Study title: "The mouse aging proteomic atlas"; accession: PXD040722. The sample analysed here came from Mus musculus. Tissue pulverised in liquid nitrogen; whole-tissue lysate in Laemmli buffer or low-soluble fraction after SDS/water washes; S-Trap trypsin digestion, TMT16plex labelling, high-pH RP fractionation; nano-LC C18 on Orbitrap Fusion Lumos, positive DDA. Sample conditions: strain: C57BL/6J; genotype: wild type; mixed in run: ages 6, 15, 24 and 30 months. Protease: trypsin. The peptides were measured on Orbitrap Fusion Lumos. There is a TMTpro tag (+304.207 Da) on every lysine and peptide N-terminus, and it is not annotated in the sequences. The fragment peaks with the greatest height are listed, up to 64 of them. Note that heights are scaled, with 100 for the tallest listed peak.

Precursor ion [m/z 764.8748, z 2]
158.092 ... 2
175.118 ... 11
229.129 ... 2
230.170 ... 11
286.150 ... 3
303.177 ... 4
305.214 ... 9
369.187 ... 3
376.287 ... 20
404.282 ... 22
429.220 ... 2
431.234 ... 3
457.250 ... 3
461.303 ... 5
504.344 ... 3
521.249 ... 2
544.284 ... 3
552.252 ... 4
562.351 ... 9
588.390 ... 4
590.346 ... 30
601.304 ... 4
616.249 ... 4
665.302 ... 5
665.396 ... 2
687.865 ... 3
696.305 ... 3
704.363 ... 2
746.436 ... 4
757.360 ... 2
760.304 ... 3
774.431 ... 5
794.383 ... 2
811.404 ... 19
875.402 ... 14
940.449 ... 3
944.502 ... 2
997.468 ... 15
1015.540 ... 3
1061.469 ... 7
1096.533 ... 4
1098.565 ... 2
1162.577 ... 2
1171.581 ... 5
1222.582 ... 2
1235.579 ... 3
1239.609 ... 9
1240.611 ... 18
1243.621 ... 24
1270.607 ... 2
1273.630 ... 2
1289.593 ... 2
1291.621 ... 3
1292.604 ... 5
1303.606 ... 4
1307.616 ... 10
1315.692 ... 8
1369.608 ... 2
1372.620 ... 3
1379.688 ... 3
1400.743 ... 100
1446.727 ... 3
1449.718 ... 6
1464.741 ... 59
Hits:
#1 VGEPSM(+15.99)SAM(+15.99)QR (prob. 0.99)
Calculated monoisotopic mass: 1527.7346 Da; Intensity explained: 30%; Bonds covered: 7 of 10; Source protein: Alpha-actinin-3 (Actn3, O88990); Position in protein: 314-324; Species: Mus musculus; Residues the ladder does not order: P4-S5, M6-S7, A8-M9
Peak assignments:
b3	590.346
b1	404.282
a1	376.287
y8-CH4SO	875.402
y1	175.118
whole tag	305.214
a3	562.351
y10-CH4SO	1061.469
b2	461.303
b5	774.431
y2	303.177
a5	746.436
y4-CH4SO	457.250
y5-CH4SO	544.284
y2-NH3	286.150
b8-CH4SO	1015.540
b9-CH4SO	1162.577
y4	521.249
b7-CH4SO	944.502
y1-NH3	158.092